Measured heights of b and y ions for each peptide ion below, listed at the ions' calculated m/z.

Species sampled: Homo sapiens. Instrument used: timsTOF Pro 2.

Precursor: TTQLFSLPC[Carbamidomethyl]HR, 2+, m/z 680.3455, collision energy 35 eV
312.178: 81 "y2"
331.161: 33 "b3"
444.245: 18 "b4"
569.261: 100 "y4"
769.377: 52 "y6"
916.446: 40 "y7"
1157.588: 69 "y9"

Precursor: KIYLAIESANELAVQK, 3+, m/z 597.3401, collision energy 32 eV
374.240: 72 "y3"
405.250: 75 "b3"
445.277: 64 "y4"
518.334: 16 "b4"
558.361: 32 "y5"
589.371: 70 "b5"
616.830: 16 "b11²⁺"
687.404: 16 "y6"
702.455: 30 "b6"
801.446: 13 "y7"
831.497: 51 "b7"
872.484: 36 "y8"
959.516: 100 "y9"

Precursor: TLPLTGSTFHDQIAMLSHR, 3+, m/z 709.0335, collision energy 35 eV
312.178: 24 "y2"
312.192: 45 "b3"
357.689: 24 "y6²⁺"
399.210: 43 "y3"
478.261: 26 "y8²⁺"
512.294: 21 "y4"
585.793: 14 "b11²⁺"
604.304: 29 "y10²⁺"
643.334: 62 "y5"
677.838: 37 "y11²⁺"
714.372: 46 "y6"
728.362: 17 "y12²⁺"
771.878: 20 "y13²⁺"
800.388: 48 "y14²⁺"
827.456: 22 "y7"
850.912: 100 "y15²⁺"
907.454: 40 "y16²⁺"
907.461: 36 "b17²⁺"
955.514: 19 "y8"
955.981: 73 "y17²⁺"
1070.541: 22 "y9"
1170.579: 5 "b11"
1207.600: 17 "y10"
1354.668: 11 "y11"
1599.770: 10 "y14"

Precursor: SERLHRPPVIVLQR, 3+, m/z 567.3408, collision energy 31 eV
303.178: 32 "y2"
364.245: 11 "y6²⁺"
416.262: 75 "y3"
438.744: 28 "b7²⁺"
515.330: 100 "y4"
628.414: 89 "y5"
699.422: 19 "b12²⁺"
727.482: 43 "y6"

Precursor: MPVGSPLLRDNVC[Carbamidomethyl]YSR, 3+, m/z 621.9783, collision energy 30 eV
328.169: 20 "b3"
569.275: 52 "b6"
591.788: 47 "y9²⁺"
696.856: 29 "y11²⁺"
740.372: 26 "y12²⁺"
768.883: 100 "y13²⁺"
818.417: 19 "y14²⁺"
866.944: 49 "y15²⁺"

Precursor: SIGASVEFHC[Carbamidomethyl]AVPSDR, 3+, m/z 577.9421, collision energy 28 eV
258.145: 19 "b3"
474.231: 80 "y4"
544.745: 31 "b10²⁺"
544.751: 49 "y9²⁺"
573.299: 100 "y5"
609.272: 32 "y10²⁺"
644.325: 27 "b7"
644.336: 56 "y6"
658.806: 45 "y11²⁺"
702.322: 48 "y12²⁺"
737.841: 33 "y13²⁺"
766.352: 59 "y14²⁺"
804.367: 53 "y7"
941.426: 29 "y8"
1088.483: 73 "b10"
1088.494: 36 "y9"
1217.537: 13 "y10"
1403.637: 13 "y12"

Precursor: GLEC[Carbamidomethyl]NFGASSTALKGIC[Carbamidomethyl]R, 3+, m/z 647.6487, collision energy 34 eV
300.155: 60 "b3"
317.179: 15 "y5²⁺"
335.150: 69 "y2"
448.234: 43 "y3"
459.763: 85 "y8²⁺"
503.279: 21 "y9²⁺"
505.255: 87 "y4"
546.795: 81 "y10²⁺"
574.229: 63 "b5"
582.314: 38 "y11²⁺"
610.824: 53 "y12²⁺"
633.350: 65 "y5"
684.359: 75 "y13²⁺"
741.380: 37 "y14²⁺"
746.434: 100 "y6"
817.471: 56 "y7"
821.395: 84 "y15²⁺"
885.917: 40 "y16²⁺"
918.519: 37 "y8"
1005.551: 15 "y9"
1092.583: 22 "y10"
1163.620: 79 "y11"
1220.642: 15 "y12"
1367.710: 16 "y13"

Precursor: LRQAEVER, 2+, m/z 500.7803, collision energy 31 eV
304.162: 32 "y2"
403.230: 96 "y3"
469.288: 100 "b4"
532.273: 55 "y4"
598.331: 86 "b5"
603.310: 40 "y5"
697.399: 76 "b6"
731.368: 79 "y6"
826.442: 51 "b7"

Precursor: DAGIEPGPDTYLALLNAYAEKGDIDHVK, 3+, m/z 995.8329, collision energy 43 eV
244.093: 25 "b3"
357.177: 39 "b4"
383.240: 31 "y3"
486.219: 42 "b5"
611.351: 10 "y5"
640.294: 11 "b7"
673.341: 29 "y12²⁺"
726.378: 46 "y6"
730.362: 42 "y13²⁺"
783.400: 65 "y7"
786.904: 10 "y14²⁺"
878.965: 9 "y16²⁺"
1017.039: 49 "y18²⁺"
1040.537: 34 "y9"
1067.563: 10 "y19²⁺"
1111.574: 9 "y10"
1173.602: 22 "y21²⁺"
1188.074: 20 "b23²⁺"
1202.113: 45 "y22²⁺"
1244.616: 67 "b24²⁺"
1250.640: 100 "y23²⁺"
1274.638: 9 "y11"
1315.161: 32 "y24²⁺"
1371.703: 9 "y25²⁺"

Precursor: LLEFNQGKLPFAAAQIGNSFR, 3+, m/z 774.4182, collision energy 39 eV
356.218: 26 "b3"
409.219: 39 "y3"
503.286: 41 "b4"
523.262: 8 "y4"
580.284: 100 "y5"
644.358: 33 "b11²⁺"
679.877: 26 "b12²⁺"
693.368: 55 "y6"
696.375: 12 "y13²⁺"
821.426: 61 "y7"
892.464: 50 "y8"
963.501: 48 "y9"
983.518: 34 "y18²⁺"
1034.538: 38 "y10"
1043.588: 32 "b9"
1048.040: 33 "y19²⁺"
1278.659: 36 "y12"
1391.743: 8 "y13"
1576.859: 8 "y15"

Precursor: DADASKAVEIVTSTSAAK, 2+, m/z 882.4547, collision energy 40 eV
289.187: 44 "y3"
302.098: 100 "b3"
373.135: 13 "b4"
376.219: 60 "y4"
460.167: 35 "b5"
477.267: 29 "y5"
564.299: 32 "y6"
588.262: 16 "b6"
659.299: 68 "b7"
665.346: 27 "y7"
758.368: 34 "b8"
764.415: 29 "y8"
877.499: 48 "y9"
887.411: 38 "b9"
1006.542: 65 "y10"
1099.563: 62 "b11"
1105.610: 27 "y11"
1176.647: 16 "y12"